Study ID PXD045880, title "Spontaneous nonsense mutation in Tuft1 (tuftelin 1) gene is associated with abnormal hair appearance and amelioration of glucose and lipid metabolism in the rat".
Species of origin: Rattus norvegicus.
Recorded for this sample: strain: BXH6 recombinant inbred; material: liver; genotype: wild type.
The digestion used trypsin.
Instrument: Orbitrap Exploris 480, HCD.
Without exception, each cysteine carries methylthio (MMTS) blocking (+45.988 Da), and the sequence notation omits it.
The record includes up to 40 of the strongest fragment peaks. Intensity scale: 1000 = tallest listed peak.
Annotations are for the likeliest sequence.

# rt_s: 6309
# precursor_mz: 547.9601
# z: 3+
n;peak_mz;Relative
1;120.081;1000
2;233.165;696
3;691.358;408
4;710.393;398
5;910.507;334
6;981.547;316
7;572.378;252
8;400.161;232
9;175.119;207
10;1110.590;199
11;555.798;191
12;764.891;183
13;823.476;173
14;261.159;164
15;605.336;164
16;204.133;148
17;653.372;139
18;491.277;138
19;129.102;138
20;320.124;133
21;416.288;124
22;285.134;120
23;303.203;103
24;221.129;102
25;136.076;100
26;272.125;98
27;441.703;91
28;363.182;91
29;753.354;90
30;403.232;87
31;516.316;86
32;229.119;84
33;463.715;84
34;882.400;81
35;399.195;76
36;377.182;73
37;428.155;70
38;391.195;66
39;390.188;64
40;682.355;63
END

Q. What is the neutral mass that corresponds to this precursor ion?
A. A neutral mass of 1640.858 Da follows from (m/z − 1.00728) × 3.

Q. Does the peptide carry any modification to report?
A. None to report.

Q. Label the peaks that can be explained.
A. imm. F 120.081; y1 175.119; VE internal 229.119; a2 233.165; b2 261.159; GDV internal 272.125; FGD internal 320.124; y3 403.232; y9^2 491.277; y4 516.316; y10^2 555.798; y11^2 605.336; y5 653.372; y13-18^2 682.355; y13^2 691.358; y6 710.393; y14^2 764.891; y7 823.476; y8 910.507; y9 981.547; y10 1110.590

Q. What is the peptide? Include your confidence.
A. LFGDVEASLGHLLDR, high

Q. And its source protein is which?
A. Conserved oligomeric Golgi complex subunit 8 (Cog8, A6IYY8), residues 109 to 123 (shared; other genes: 1).